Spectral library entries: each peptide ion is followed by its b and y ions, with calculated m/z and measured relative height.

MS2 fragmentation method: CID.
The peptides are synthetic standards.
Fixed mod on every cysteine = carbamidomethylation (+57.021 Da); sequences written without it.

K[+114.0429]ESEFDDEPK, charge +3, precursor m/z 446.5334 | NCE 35
[147.113, 10] "y1"
[186.598, 10] "b2^2+"
[244.166, 120] "y2"
[244.621, 30] "y4^2+"
[294.635, 150] "b4^2+"
[302.135, 230] "y5^2+"
[368.169, 390] "b5^2+"
[372.188, 150] "b2"
[373.208, 90] "y3"
[375.669, 750] "y6^2+"
[425.682, 640] "b6^2+"
[440.190, 170] "y7^2+"
[459.220, 50] "b3"
[483.196, 180] "b7^2+"
[488.235, 460] "y4"
[547.717, 100] "b8^2+"
[548.227, 60] "y9^2+"
[588.262, 730] "b4"
[596.244, 30] "b9^2+"
[603.262, 1000] "y5"
[735.331, 90] "b5"
[750.330, 240] "y6"

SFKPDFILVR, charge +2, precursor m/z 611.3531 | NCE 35
[363.203, 20] "b3"
[387.271, 20] "y3"
[494.303, 400] "y8^2+"
[500.355, 10] "y4"
[567.837, 20] "y9^2+"
[575.282, 50] "b5"
[647.424, 100] "y5"
[762.451, 30] "y6"
[835.435, 10] "b7"
[859.504, 1000] "y7"
[987.599, 40] "y8"
[1047.587, 20] "b9"

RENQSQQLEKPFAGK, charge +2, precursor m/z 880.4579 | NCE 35
[275.171, 30] "y3"
[400.194, 20] "b3"
[422.240, 40] "y4"
[445.261, 10] "y8^2+"
[519.293, 470] "y5"
[528.253, 30] "b4"
[573.319, 30] "y10^2+"
[615.284, 30] "b5"
[621.315, 10] "b10^2+"
[647.388, 200] "y6"
[669.842, 30] "b11^2+"
[680.865, 20] "y12^2+"
[737.886, 50] "y13^2+"
[743.343, 140] "b6"
[776.430, 50] "y7"
[778.894, 70] "b13^2+"
[802.407, 30] "y14^2+"
[807.405, 60] "b14^2+"
[871.402, 980] "b7"
[889.514, 20] "y8"
[984.486, 210] "b8"
[1017.573, 20] "y9"
[1113.528, 610] "b9"
[1145.631, 20] "y10"
[1232.663, 20] "y11"
[1241.623, 1000] "b10"
[1338.676, 10] "b11"
[1485.745, 30] "b12"
[1556.782, 20] "b13"

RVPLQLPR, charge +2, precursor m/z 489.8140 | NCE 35
[175.119, 78] "y1"
[256.177, 111] "b2"
[272.172, 100] "y2"
[297.690, 22] "b5^2+"
[353.230, 11] "b3"
[354.232, 11] "b6^2+"
[362.229, 133] "y6^2+"
[385.256, 56] "y3"
[411.763, 22] "y7^2+"
[466.314, 100] "b4"
[513.314, 89] "y4"
[594.372, 289] "b5"
[626.398, 44] "y5"
[707.456, 611] "b6"
[723.451, 1000] "y6"
[804.509, 122] "b7"
[822.520, 522] "y7"

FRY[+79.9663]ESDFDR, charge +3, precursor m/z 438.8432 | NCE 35
[175.119, 560] "y1"
[219.111, 140] "y3^2+"
[274.107, 60] "b3^2+"
[276.624, 110] "y4^2+"
[290.146, 520] "y2"
[304.177, 100] "b2"
[320.140, 140] "y5^2+"
[338.628, 1000] "b4^2+"
[382.144, 720] "b5^2+"
[437.214, 20] "y3"
[506.176, 20] "y7^2+"
[513.192, 110] "b7^2+"
[547.206, 170] "b3"
[552.241, 760] "y4"
[570.705, 170] "b8^2+"
[584.227, 100] "y8^2+"
[639.273, 480] "y5"
[676.249, 330] "b4"
[763.281, 140] "b5"
[878.308, 120] "b6"

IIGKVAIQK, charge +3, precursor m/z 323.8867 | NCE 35
[227.175, 110] "b2"
[372.242, 1000] "y7^2+"
[428.784, 320] "y8^2+"
[459.293, 10] "y4"
[558.361, 20] "y5"

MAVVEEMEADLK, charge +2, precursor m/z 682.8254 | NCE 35
[203.085, 90] "b2"
[260.197, 100] "y2"
[302.153, 400] "b3"
[353.676, 20] "y6^2+"
[375.224, 210] "y3"
[401.222, 160] "b4"
[418.197, 20] "y7^2+"
[446.261, 200] "y4"
[482.718, 80] "y8^2+"
[530.264, 150] "b5"
[532.252, 60] "y9^2+"
[575.304, 270] "y5"
[581.787, 250] "y10^2+"
[617.305, 100] "y11^2+"
[659.307, 240] "b6"
[706.344, 290] "y6"
[790.347, 170] "b7"
[835.387, 460] "y7"
[919.390, 160] "b8"
[964.429, 1000] "y8"
[990.427, 230] "b9"
[1063.498, 830] "y9"
[1105.454, 190] "b10"
[1162.566, 300] "y10"
[1218.538, 170] "b11"
[1233.603, 70] "y11"